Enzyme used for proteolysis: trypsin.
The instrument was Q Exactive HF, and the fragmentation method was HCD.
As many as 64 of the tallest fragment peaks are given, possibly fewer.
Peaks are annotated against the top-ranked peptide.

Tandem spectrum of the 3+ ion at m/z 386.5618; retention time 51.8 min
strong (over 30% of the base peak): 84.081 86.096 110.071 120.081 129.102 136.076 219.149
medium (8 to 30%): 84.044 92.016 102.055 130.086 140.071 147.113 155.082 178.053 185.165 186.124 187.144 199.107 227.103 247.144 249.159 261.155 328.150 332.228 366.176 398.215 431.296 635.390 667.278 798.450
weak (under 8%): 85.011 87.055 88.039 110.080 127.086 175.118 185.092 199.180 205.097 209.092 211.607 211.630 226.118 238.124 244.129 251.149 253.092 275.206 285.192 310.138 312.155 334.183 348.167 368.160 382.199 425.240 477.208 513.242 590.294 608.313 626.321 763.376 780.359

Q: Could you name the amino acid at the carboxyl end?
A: K = lysine.

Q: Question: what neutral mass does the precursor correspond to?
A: The m/z less the proton mass (1.00728), all multiplied by 3, is 1156.664 Da.

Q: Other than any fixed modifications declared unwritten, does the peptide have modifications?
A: None.

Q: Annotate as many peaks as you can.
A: 147.11 is y1 +K | 275.21 is y2 +K | 332.23 is y3 +G | 431.30 is y4 +V | 635.39 is y6 +GF | 798.45 is y7 +Y | 247.14 is b2 +FV | 129.10 is y1-H2O | 130.09 is y1-NH3 | 219.15 is a2 | 186.12 is internal-GK | 205.10 is internal-GF | 285.19 is internal-VGK | 368.16 is internal-YGF | 84.08 is imm K-NH3 | 86.10 is imm L/I | 120.08 is imm F | 136.08 is imm Y

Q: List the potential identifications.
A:
1. FVLYGFVGKK | 0.99

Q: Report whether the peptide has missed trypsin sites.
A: 1, after K9.

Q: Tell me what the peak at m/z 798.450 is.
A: The annotation at m/z 798.450 is y7, which stands for the last 7 residues (YGFVGKK), charge 1+.

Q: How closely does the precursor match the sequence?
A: Error in ppm: -0.8 (calculated m/z 386.5621).

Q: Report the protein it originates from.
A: Tenascin-X (TNXB, P22105), residues 1128 to 1137.